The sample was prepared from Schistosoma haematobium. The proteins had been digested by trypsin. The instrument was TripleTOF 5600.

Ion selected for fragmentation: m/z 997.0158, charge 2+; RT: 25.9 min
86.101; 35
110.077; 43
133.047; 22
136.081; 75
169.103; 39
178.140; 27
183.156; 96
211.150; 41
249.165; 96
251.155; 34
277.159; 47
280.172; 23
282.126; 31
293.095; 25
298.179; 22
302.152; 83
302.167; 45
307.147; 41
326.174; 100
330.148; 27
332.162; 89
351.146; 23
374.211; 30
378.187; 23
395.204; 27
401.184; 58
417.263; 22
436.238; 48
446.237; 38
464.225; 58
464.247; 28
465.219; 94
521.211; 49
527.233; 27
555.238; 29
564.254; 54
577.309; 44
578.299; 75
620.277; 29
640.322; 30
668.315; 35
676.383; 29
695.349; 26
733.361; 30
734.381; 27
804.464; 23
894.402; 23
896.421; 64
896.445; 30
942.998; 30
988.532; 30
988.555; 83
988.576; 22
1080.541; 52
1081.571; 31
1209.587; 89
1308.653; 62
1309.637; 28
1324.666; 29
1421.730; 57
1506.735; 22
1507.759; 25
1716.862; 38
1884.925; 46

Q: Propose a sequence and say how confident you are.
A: YLPIDSTTNPSLILSAC[+57.0215]K
Estimated confidence: 0.99

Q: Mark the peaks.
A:
249.165 a2
277.159 b2
307.147 y2
374.211 b3
378.187 y3
465.219 y4
578.299 y5
804.464 y7
988.532 p-17(2+)
988.555 y9
1506.735 y14
1716.862 y16

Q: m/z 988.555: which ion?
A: Peak m/z 988.555 -> y9: the last 9 residues (PSLILSACK), charge 1+.

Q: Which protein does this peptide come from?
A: Transaldolase (TALDO1, A0A6A5DZR9), residues 27 to 44.